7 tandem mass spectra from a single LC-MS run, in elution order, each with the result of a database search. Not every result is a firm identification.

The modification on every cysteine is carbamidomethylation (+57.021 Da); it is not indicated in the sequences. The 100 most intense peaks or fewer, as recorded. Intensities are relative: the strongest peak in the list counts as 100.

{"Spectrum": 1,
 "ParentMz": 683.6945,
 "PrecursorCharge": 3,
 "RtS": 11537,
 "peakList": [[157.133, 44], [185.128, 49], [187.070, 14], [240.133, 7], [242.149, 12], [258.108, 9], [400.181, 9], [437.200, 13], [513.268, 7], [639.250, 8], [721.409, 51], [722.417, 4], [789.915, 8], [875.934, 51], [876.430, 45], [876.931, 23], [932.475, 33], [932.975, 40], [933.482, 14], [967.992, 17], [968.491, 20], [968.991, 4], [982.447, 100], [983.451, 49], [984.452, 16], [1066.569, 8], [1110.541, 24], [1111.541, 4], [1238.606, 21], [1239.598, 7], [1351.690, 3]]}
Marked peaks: 437.20: y3 +MMR, 639.25: y5 +SD, 982.45: y8 +PFV, 1110.54: y9 +K, 1238.61: y10 +Q, 1351.69: y11 +L, 789.92: y13++ +NL, 875.93: y15++ +GD, 932.48: y16++ +I, 967.99: y17++ +A, 185.13: b2 +IA, 157.13: a2, 242.15: internal-LQ, 400.18: internal-IGDN, 876.43: y15++ 13C, 876.93: y15++ 13C2, 932.98: y16++ 13C, 933.48: y16++ 13C2, 968.49: y17++ 13C, 968.99: y17++ 13C2, 983.45: y8 13C, 984.45: y8 13C2, 1111.54: y9 13C
Putative peptide: IAIGDNLLQKPFVSDMMR picked at isotope +1 (near certain)

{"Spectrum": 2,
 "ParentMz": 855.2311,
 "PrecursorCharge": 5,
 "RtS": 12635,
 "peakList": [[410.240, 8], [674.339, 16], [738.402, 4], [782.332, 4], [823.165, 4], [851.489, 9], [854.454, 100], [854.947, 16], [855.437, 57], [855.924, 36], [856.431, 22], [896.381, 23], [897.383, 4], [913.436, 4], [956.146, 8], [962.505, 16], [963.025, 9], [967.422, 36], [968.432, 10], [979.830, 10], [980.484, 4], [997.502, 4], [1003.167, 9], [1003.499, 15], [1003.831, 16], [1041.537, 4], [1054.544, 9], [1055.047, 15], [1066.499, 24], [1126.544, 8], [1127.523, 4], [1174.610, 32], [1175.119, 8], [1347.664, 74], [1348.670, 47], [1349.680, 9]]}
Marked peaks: 782.33: y6, 896.38: y7 +N, 967.42: y8 +A, 1066.50: y9 +V, 1347.66: y12 +PAI, 674.34: y12++, 410.24: b4, 997.50: b19++, 1054.54: b20++ +N, 897.38: y7 13C, 968.43: y8 13C, 1055.05: b20++ 13C, 1348.67: y12 13C, 1349.68: y12 13C2
Putative peptide: SKPPFPAAVGVWGKPTCVNNVETLCNVPAIVANGNDWYK picked at isotope +2 (toss-up)

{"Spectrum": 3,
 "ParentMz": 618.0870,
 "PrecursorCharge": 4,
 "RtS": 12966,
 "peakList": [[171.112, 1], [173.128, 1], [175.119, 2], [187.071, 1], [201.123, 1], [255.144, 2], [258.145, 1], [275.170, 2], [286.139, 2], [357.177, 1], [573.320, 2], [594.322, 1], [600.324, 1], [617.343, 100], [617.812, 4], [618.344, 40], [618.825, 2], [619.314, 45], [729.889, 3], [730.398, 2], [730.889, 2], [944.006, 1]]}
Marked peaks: 275.17: y2 +QK, 594.32: y10++, 729.89: y13++ +SAL, 600.32: y17+++, 171.11: b2 +GL, 286.14: b3 +D, 357.18: b4 +A, 258.15: a3, 173.13: internal-LS-CO, 187.07: internal-DA, 201.12: internal-LS
Putative peptide: GLDALLSGPSVSALEEQAVKIDQK picked at isotope +1 (very likely)

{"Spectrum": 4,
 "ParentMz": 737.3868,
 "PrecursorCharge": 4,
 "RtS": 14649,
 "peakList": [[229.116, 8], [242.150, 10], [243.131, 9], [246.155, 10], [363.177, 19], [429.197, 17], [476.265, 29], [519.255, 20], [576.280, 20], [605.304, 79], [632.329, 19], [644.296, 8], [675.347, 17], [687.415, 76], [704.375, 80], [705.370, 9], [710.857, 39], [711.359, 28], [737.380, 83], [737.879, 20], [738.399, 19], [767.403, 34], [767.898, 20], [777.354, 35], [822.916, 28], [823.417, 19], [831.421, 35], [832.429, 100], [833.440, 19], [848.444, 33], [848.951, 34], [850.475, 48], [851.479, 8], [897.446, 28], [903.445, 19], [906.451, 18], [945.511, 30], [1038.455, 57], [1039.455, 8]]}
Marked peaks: 363.18: y3 +MGR, 476.27: y4 +I, 605.30: y5 +E, 704.38: y6 +V, 832.43: y7 +Q, 945.51: y8 +L, 429.20: b4
Putative peptide: GELEITDLNNLYLQQQQLQVEIMGR picked at isotope +1 (likely)

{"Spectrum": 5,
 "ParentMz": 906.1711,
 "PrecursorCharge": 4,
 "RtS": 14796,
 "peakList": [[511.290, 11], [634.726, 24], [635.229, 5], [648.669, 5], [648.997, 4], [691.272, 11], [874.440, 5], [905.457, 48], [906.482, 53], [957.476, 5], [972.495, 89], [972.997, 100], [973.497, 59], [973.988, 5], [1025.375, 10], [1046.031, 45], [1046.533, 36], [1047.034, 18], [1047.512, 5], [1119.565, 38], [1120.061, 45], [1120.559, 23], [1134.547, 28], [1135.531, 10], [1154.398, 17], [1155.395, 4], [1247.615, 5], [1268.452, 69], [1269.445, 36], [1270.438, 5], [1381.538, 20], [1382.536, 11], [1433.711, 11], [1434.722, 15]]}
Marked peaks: 1047.51: y8, 1134.55: y9 +S, 1247.62: y10 +L, 1433.71: y11 +W, 874.44: y14++ +ADK, 972.50: y16++ +PV, 648.67: y16+++, 1046.03: y17++ +F, 1119.57: y18++ +F, 1025.38: b8, 1154.40: b9 +E, 1268.45: b10 +N, 634.73: b10++, 1381.54: b11 +I, 691.27: b11++, 511.29: internal-PVADK, 635.23: b10++ 13C, 973.00: y16++ 13C, 973.50: y16++ 13C2, 1046.53: y17++ 13C, 1047.03: y17++ 13C2, 1120.06: y18++ 13C, 1120.56: y18++ 13C2, 1155.40: b9 13C, 1269.45: b10 13C, 1270.44: b10 13C2, 1382.54: b11 13C, 1434.72: y11 13C
Putative peptide: YYDHMDAEENIFFPVADKWLSDTQWQEIK picked at isotope +3 (very likely)

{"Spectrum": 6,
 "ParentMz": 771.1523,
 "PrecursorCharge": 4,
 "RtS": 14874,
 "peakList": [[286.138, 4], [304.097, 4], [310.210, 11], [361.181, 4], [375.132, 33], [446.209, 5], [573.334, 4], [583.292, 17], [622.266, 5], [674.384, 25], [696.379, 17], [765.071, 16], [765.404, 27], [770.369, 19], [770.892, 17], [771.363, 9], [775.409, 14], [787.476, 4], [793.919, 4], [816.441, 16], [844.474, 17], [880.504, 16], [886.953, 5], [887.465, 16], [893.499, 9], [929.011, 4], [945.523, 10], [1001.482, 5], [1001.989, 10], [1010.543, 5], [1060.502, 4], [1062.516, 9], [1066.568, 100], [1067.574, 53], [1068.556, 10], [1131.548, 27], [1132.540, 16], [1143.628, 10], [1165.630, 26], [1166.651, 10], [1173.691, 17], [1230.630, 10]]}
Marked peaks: 361.18: y3 +GER, 573.33: y5 +LV, 674.38: y6 +T, 787.48: y7 +L, 844.47: y8 +G, 945.52: y9 +T, 775.41: b7, 1062.52: b9 +TW, 765.40: b13++, 793.92: b14++ +G, 886.95: b15++ +W, 770.89: p++++, 286.14: internal-VGE
Putative peptide: RN[+0.9840]GSLFVTWKPELGWYAETGLTLVGER picked at isotope +1 (very likely)

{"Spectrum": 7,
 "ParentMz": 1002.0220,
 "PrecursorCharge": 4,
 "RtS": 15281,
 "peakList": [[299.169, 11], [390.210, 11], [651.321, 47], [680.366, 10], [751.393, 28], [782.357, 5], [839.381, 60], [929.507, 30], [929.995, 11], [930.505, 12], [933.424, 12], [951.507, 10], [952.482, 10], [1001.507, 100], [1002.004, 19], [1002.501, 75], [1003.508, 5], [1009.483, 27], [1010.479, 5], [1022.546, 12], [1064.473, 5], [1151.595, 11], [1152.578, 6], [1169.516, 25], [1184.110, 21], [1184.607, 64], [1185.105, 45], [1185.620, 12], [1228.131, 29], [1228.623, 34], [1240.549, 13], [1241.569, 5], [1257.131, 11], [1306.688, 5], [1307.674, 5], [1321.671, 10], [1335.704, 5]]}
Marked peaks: 680.37: y6, 751.39: y7 +A, 951.51: y9 +SL, 1022.55: y10 +A, 1151.60: y11 +E, 1321.67: y13 +GL, 1335.70: b12, 929.51: b17++, 1257.13: b22++, 1306.69: b23++ +V, 952.48: y18-NH3++
Putative peptide: KEVLDATISQHIPPQSLPEQWDVAGLEASLASDFAIK picked at isotope +1 (very likely)

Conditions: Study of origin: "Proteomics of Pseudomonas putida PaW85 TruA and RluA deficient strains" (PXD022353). Organism(s): Pseudomonas putida KT2440. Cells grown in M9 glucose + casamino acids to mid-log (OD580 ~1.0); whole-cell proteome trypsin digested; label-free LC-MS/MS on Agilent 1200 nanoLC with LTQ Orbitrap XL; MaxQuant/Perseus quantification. Sample conditions: strain: PaW85 (KT2440 isogenic); material: whole cells; genotype: wild type; medium: M9 glucose + casamino acids; time: mid-log phase. Protease used: trypsin. The instrument was LTQ Orbitrap XL.